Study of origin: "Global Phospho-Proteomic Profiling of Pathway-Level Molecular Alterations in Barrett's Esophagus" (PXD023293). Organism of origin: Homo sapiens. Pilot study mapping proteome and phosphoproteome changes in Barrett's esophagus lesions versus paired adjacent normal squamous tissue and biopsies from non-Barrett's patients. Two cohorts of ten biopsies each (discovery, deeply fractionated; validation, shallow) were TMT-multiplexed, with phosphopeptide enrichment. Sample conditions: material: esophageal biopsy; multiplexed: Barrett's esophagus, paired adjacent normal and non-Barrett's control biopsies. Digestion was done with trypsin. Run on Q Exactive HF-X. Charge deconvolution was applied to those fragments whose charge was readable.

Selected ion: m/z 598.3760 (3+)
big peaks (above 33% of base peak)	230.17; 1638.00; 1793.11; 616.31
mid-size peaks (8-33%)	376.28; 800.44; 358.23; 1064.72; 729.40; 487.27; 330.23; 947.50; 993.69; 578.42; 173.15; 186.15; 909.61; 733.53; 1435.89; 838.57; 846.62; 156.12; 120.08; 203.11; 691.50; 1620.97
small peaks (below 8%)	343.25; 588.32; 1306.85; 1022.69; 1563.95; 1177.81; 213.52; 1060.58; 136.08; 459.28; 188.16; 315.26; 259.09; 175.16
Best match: [TMT6plex]-QEEIAFLK[TMT6plex]K[TMT6plex] - 0.99
Chemical formula: C75[13C]12H144N15[15N]3O21 | Calculated mass: 1792.1067 Da | Protein: Vimentin (VIM, P08670) | Location: 228-236 | Taxon: Homo sapiens | Precursor neutral mass: 1792.106 Da | Peptide ends: one end was not made by the enzyme | Order taken from the database: none
Peak annotations: 120.08 F immonium; 230.17 cleaved tag; 259.09 internal-EE; 330.23 a1; 358.23 b1; 376.28 y1; 459.28 a2; 487.27 b2; 588.32 a3; 616.31 b3; 729.40 b4; 733.53 y2; 800.44 b5; 846.62 y3; 947.50 b6; 993.69 y4; 1060.58 b7; 1064.72 y5; 1177.81 y6; 1306.85 y7; 1435.89 y8; 1793.11 p